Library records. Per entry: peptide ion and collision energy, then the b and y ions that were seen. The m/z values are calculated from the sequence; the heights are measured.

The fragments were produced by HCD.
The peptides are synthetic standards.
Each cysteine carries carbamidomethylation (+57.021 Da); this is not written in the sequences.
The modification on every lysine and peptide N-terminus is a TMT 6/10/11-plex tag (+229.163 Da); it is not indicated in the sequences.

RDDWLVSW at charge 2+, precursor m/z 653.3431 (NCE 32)
205.097; 46 = y1,
292.129; 77 = y2,
386.271; 5 = b1,
391.198; 5 = y3,
401.706; 29 = b4^2+,
458.248; 98 = b5^2+,
501.298; 10 = b2,
507.782; 100 = b6^2+,
551.298; 53 = b7^2+,
616.325; 57 = b3,
690.361; 6 = y5,
802.405; 21 = b4,
915.489; 71 = b5,
1014.557; 68 = b6,
1101.589; 18 = b7

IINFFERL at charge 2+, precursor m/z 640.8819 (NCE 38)
132.102; 12 = y1,
288.203; 56 = y2,
343.254; 94 = b1,
417.246; 5 = y3,
456.338; 37 = b2,
564.314; 7 = y4,
570.381; 100 = b3,
575.335; 27 = b7^2+,
711.382; 10 = y5,
717.450; 95 = b4,
825.425; 44 = y6,
864.518; 30 = b5,
938.509; 57 = y7,
993.561; 29 = b6

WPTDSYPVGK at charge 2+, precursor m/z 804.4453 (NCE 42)
376.276; 26 = y1,
416.250; 81 = b1,
433.297; 75 = y2,
513.302; 1 = b2,
532.366; 12 = y3,
614.350; 2 = b3,
629.418; 100 = y4,
729.377; 25 = b4,
792.482; 9 = y5,
816.409; 10 = b5,
879.514; 12 = y6,
979.472; 4 = b6,
994.541; 3 = y7,
1076.525; 1 = b7,
1095.588; 2 = y8,
1192.641; 8 = y9

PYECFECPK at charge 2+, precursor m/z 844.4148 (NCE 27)
376.276; 14 = y1,
473.328; 100 = y2,
490.286; 25 = b2,
619.329; 60 = b3,
633.359; 59 = y3,
762.402; 20 = y4,
779.360; 24 = b4,
909.470; 22 = y5,
926.428; 14 = b5,
1055.471; 42 = b6,
1069.501; 39 = y6,
1198.543; 10 = y7,
1215.501; 39 = b7,
1361.607; 6 = y8

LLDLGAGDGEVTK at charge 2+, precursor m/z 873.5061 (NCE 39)
343.254; 51 = b1,
376.276; 31 = y1,
456.338; 24 = b2,
477.323; 29 = y2,
571.365; 100 = b3,
576.392; 18 = y3,
684.449; 18 = b4,
705.434; 3 = y4,
741.471; 17 = b5,
762.456; 41 = y5,
812.508; 11 = b6,
869.529; 4 = b7,
877.483; 4 = y6,
934.504; 12 = y7,
984.556; 20 = b8,
1005.541; 6 = y8,
1041.578; 3 = b9,
1062.563; 18 = y9,
1170.620; 10 = b10,
1175.647; 18 = y10,
1269.689; 4 = b11,
1290.674; 8 = y11,
1370.736; 1 = b12,
1403.758; 7 = y12